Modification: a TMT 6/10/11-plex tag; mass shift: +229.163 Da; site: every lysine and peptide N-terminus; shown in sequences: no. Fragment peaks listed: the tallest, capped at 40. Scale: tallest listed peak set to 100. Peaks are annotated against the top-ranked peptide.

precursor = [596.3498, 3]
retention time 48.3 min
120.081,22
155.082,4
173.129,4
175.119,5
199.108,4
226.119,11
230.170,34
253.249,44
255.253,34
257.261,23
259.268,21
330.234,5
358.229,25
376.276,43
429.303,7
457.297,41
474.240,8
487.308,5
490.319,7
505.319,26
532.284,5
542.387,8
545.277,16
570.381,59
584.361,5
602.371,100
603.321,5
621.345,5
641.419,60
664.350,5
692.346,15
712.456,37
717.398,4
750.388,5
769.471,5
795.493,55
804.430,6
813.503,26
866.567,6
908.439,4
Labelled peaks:
| m/z | ion |
|---|---|
| 376.276 | y1 |
| 505.319 | y2 |
| 602.371 | y3 |
| 717.398 | y4 |
| 804.430 | y5 |
| 358.229 | b1 |
| 457.297 | b2 |
| 570.381 | b3 |
| 641.419 | b4 |
| 712.456 | b5 |
| 813.503 | b6 |
| 487.308 | y2-H2O |
| 584.361 | y3-H2O |
| 795.493 | b6-H2O |
| 330.234 | a1 |
| 429.303 | a2 |
| 542.387 | a3 |
| 230.170 | tag ion |
Best match: QVIAATVASDPEK
Confidence: 99%
Molecular formula: C73[13C]8H137N17[15N]2O25 | Calculated mass: 1786.0242 Da | Error: +1.9 ppm | Explained intensity: 68% | Precursor neutral mass: 1786.028 Da

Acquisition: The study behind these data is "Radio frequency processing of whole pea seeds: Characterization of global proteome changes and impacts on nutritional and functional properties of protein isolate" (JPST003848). Material from Lathyrus oleraceus subsp. oleraceus was analysed. Sample details: material: seed protein isolate. Proteins were subjected to digestion with trypsin. The spectra were recorded on Q Exactive.